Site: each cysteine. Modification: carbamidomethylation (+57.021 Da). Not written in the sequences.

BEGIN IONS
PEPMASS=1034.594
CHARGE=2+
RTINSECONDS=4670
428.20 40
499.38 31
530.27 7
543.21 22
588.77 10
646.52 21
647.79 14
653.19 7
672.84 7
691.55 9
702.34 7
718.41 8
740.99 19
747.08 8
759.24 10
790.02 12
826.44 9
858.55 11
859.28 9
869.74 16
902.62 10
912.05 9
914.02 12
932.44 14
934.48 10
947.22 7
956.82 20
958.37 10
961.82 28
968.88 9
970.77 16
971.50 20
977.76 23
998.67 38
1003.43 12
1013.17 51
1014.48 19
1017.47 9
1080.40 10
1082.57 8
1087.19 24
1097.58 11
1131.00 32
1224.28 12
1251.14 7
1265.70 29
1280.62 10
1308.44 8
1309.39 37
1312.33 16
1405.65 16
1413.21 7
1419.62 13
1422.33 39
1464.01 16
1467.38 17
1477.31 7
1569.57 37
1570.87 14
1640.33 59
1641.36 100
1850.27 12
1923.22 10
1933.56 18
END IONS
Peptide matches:
1. EVTGVVAALEQLVLM(+15.99)APLAK (high)
Modified residues: oxidation on M15 | Formula: C93H162N22O28S | Calculated monoisotopic mass: 2067.1650 Da | Explained intensity: 22% | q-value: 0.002 | Protein: E3 ubiquitin-protein ligase RNF10 (RNF10, Q8N5U6) | Residues: 391-410 | Observed mass: 2067.173 Da | Stretches of unproven order: E1-Q11, P17-K20
Fragment assignments: 428.20 y4 | 499.38 y5 | 646.52 y6 | 759.24 y7 | 858.55 y8 | 971.50 y9 | 1097.58 b11 | 1309.39 b13 | 1569.57 b15 | 1082.57 y10-NH3 | 1080.40 b11-NH3 | 1405.65 b14-NH3

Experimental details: The sample derives from Homo sapiens. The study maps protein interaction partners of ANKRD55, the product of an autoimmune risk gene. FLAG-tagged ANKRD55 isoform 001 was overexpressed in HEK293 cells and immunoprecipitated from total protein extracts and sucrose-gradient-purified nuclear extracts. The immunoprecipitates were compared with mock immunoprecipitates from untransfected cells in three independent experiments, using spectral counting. Conditions of this sample: strain: HEK293; material: cells; genotype: overexpression of FLAG-ANKRD55 isoform 001; extract: total protein extract, FLAG immunoprecipitate; method: nanoLC-MS/MS, LTQ Orbitrap XL, DDA CID. For digestion, trypsin was used. Fragmentation used: CID. MS2 resolution: low (0.5 m/z tolerance).